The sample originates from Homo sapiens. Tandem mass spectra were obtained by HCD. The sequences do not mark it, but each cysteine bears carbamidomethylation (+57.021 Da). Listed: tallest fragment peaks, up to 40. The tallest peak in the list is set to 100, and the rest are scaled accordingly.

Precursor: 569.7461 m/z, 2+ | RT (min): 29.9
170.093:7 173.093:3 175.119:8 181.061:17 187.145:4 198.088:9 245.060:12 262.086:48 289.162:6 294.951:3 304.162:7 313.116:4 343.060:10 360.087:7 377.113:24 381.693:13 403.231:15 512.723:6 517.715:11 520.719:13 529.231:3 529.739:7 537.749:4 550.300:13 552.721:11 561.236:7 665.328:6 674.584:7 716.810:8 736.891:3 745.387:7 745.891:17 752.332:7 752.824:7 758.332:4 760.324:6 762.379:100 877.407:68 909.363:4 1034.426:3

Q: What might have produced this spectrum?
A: NM[Oxidation]DPDFVER, 99%

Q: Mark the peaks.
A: y1 (175.119), b2-CH4SO (198.088), b2-NH3 (245.060), b2 (262.086), y2 (304.162), b3-CH4SO (313.116), b3-NH3 (360.087), b3 (377.113), y6^2+ (381.693), y3 (403.231), y8^2+ (512.723), prec-CH4SO^2+ (537.749), y4 (550.300), prec-NH3^2+ (561.236), y5 (665.328), y6 (762.379), y7 (877.407)

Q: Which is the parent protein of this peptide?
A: Sorting nexin-4 (SNX4, O95219), residues 145 to 153.

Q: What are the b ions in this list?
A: b2 and b3.

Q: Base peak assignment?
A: Peak at m/z 762.379, assigned y6: the last 6 residues (PDFVER), charge 1+.

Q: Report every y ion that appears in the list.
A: y1, y2, y3, y4, y5, y6, y7 and y8.